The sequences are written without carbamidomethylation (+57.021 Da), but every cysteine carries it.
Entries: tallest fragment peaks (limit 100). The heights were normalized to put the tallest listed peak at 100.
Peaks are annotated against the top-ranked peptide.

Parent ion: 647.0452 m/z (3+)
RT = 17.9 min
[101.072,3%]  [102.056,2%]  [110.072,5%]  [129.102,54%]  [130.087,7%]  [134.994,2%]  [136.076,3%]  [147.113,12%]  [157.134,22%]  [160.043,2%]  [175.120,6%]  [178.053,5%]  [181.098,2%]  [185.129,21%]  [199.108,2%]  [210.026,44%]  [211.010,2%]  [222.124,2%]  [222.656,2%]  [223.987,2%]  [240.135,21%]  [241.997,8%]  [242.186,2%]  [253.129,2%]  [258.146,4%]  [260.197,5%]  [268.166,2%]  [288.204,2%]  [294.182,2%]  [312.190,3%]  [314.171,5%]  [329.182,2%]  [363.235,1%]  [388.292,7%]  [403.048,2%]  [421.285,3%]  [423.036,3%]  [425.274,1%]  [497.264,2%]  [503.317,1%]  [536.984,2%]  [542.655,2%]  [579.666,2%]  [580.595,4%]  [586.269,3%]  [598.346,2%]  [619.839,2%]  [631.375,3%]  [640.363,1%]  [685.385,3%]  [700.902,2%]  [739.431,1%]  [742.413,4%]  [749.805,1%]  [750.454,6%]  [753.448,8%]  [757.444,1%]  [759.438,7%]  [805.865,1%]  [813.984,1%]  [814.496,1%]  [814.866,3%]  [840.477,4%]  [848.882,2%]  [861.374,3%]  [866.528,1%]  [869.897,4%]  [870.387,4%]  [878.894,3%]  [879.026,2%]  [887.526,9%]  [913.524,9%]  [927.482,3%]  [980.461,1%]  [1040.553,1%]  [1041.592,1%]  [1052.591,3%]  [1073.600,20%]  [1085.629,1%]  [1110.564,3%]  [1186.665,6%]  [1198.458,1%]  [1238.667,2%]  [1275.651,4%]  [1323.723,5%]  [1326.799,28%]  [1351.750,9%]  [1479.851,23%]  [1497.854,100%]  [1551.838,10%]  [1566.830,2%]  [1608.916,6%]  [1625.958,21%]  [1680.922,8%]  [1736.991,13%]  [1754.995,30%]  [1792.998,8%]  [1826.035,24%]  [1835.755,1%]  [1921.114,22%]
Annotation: 101.072: imm Q | 102.056: imm E | 129.102: y1-H2O | 130.087: y1-NH3 | 147.113: y1 | 157.134: a2 | 181.098: int(PT-H2O) | 185.129: b2 | 199.108: int(PT) | 240.135: int(EK-H2O) | 242.186: y2-H2O | 258.146: int(EK) | 260.197: y2 | 294.182: int(PTL-H2O) | 312.190: int(PTL) | 314.171: b3 | 329.182: int(AEK) | 388.292: y3 | 425.274: int(PTLL) | 503.317: y4 | 542.655: y14^3 | 631.375: y5 | 640.363: b6 | 700.902: y12^2 | 742.413: y6-NH3 | 753.448: b7 | 759.438: y6 | 840.477: b15^2 | 866.528: b8 | 887.526: y7 | 913.524: y16^2 | 1052.591: b10 | 1073.600: y9 | 1186.665: y10 | 1479.851: y13-H2O | 1497.854: y13 | 1551.838: b14 | 1608.916: y14-NH3 | 1625.958: y14 | 1736.991: y15-H2O | 1754.995: y15 | 1792.998: b16 | 1826.035: y16
Call: LAEKPTLLGEKQQDKLK (confidence 99%)
Modifications: none | Calculated monoisotopic mass: 1938.1150 Da | Intensity explained: 67% | Cleavages seen: 15 of 16 | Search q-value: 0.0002 | Protein: Uncharacterized protein (ACA1_311650, L8GUI6)

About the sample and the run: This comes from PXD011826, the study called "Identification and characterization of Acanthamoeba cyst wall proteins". The sample analysed here came from Acanthamoeba castellanii str. Neff. Recorded for this sample: strain: Neff; material: purified mature cyst walls. The peptides come from proteins digested with trypsin.